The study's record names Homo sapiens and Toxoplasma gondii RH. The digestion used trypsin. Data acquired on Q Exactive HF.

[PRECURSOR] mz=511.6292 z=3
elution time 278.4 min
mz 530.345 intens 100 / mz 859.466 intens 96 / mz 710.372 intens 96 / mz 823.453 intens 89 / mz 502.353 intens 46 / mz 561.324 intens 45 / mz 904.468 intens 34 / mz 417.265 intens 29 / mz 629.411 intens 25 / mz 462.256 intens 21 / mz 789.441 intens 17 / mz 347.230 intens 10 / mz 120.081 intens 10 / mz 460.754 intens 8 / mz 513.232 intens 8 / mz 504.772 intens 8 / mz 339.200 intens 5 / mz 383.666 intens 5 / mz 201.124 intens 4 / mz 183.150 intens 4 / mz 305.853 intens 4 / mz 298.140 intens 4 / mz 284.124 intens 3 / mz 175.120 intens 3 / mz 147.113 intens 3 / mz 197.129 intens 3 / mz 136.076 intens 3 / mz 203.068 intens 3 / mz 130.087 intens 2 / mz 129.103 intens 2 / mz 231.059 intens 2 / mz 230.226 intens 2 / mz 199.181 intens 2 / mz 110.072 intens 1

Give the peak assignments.
y1 +K = 147.113, y3 +SL = 347.230, y4 +D = 462.256, y5 +V = 561.324, y7 +DL = 789.441, y8 +D = 904.468, b3 +RLF = 417.265, b4 +L = 530.345, b5 +V = 629.411, b7 +DD = 859.466, y1-H2O = 129.103, y1-NH3 = 130.087, a4 = 502.353, int SL = 201.124, int DS = 203.068, int DD = 231.059, F immonium = 120.081

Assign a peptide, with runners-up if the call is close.
RLFLVDDLVDSLK, 0.99

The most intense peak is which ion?
The peak at m/z 530.345 is assigned to b4, which represents the first 4 residues (RLFL), charge 1+.